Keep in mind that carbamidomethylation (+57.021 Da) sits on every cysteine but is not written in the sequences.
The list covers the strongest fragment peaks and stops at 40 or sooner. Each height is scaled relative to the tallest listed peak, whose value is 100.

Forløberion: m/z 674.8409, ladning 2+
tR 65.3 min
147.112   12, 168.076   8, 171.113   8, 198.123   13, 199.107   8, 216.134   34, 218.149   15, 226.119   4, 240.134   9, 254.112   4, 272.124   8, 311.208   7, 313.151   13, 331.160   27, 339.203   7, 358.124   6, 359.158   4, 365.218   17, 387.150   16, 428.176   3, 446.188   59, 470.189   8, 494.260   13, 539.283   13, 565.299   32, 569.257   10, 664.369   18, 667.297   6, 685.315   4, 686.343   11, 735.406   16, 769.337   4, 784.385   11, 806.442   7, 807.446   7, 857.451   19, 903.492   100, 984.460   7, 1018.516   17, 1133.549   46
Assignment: SKDDPAAVAEFAK (secure, 99%)
Precursor error: +0.1 ppm; Cleavages seen: 11 of 12; From protein: Cytochrome c domain-containing protein (Bd0284, Q6MR17); Protein's organism: Bdellovibrio bacteriovorus
Peak identities:
147.112 → y1
171.113 → int. AV
198.123 → b2-18
199.107 → b2-17
216.134 → b2
218.149 → y2
240.134 → int. PAA
313.151 → b3-18
331.160 → b3
339.203 → int. PAAV
359.158 → int. KDD
365.218 → y3
428.176 → b4-18
446.188 → b4
494.260 → y4
539.283 → int. PAAVAE
565.299 → y5
664.369 → y6
667.297 → b7-18
685.315 → b7
735.406 → y7
784.385 → b8
806.442 → y8
807.446 → y8+i
903.492 → y9
984.460 → b10
1018.516 → y10
1133.549 → y11

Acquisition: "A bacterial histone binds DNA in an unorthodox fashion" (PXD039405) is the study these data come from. Recorded for this sample: organism: Bdellovibrio bacteriovorus; material: cells; extract: whole cell extract; method: Q Exactive, HCD, 120 min gradient. The sample was digested using trypsin. The method of fragmentation was HCD.